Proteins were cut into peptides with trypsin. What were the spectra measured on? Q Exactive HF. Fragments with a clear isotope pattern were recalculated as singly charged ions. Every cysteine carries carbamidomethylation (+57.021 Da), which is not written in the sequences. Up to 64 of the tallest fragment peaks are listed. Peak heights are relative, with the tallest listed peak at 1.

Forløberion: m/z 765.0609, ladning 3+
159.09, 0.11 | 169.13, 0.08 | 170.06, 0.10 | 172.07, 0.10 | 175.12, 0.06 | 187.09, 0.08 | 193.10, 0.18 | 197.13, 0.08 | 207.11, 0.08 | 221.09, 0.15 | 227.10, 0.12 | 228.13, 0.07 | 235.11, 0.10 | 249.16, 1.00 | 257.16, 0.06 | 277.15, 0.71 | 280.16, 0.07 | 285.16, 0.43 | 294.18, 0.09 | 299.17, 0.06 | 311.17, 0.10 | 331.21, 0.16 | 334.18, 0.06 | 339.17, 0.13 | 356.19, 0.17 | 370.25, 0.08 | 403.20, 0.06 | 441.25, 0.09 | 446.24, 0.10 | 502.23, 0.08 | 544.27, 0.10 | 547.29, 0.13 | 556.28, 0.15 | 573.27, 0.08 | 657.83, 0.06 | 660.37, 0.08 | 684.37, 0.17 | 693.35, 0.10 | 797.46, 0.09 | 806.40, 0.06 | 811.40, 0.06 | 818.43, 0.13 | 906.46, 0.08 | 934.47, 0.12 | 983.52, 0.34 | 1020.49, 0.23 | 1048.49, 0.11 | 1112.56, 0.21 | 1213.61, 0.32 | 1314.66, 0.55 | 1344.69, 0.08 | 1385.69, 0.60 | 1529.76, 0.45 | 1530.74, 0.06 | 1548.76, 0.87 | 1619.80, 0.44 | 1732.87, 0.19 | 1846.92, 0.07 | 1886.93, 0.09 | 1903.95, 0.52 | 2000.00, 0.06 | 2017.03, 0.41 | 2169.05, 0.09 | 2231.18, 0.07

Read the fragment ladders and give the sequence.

Neutral mass 2292.161 Da (precursor m/z 765.0609, 3+).

Starting from water plus a proton (19.018), the y series reads from the C-terminus:
y2 294.18: +275.16 = a gap (could be F + K, in either order)
y3 441.25: +147.07 = F
y4 556.28: +115.03 = D
y5 684.37: +128.09 = K
y6 797.46: +113.09 = L/I
y? 983.52: +186.06 = a gap (could be W, or A + D, or E + G, in either order)
y? 1112.56: +129.04 = E
y? 1213.61: +101.05 = T
y? 1314.66: +101.05 = T
y? 1385.69: +71.03 = A
y? 1548.76: +163.07 = Y
y? 1619.80: +71.04 = A
y? 1732.87: +113.07 = L/I
y? 1846.92: +114.05 = N
y? 1903.95: +57.03 = G
y? 2017.03: +113.08 = L/I
Final y -> MH+: 276.14 = a gap (could be L/I + Y, in either order)

From the N-terminus, the b series, with one proton (1.007) as its origin:
b2 277.15: +276.14 = a gap (could be L/I + Y, in either order)
b? 2000.00: +1722.85 = a gap that this step does not resolve
Step from the last b ion to MH+ less water: 275.16 = a gap (could be F + K, in either order)

Result: [gap 276.14]LGNLAYATTE[gap 186.06]LKDF[gap 275.16], incomplete where a mass is shown. L is written for L/I.

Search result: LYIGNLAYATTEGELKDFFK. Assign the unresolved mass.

Gap 276.14 -> LY (276.147)
Gap 186.06 -> GE (186.064)
Gap 275.16 -> FK (275.163)
The peptide's calculated mass is 2292.168 Da.

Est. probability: 99%
Annotated peaks: [(172.07, "internal GN"), (207.11, "internal AY-CO"), (228.13, "internal NL"), (235.11, "internal AY"), (249.16, "a2"), (277.15, "b2"), (285.16, "internal IGN"), (294.18, "y2"), (299.17, "internal NLA"), (334.18, "y5-NH3^2+"), (356.19, "internal GNLA"), (441.25, "y3"), (544.27, "b5-NH3"), (556.28, "y4"), (657.83, "y11^2+"), (684.37, "y5"), (693.35, "y12^2+"), (797.46, "y6"), (983.52, "y8"), (1112.56, "y9"), (1213.61, "y10"), (1314.66, "y11"), (1385.69, "y12"), (1530.74, "y13-H2O"), (1548.76, "y13"), (1619.80, "y14"), (1732.87, "y15"), (1846.92, "y16"), (1886.93, "y17-NH3"), (1903.95, "y17"), (2000.00, "b18"), (2017.03, "y18")]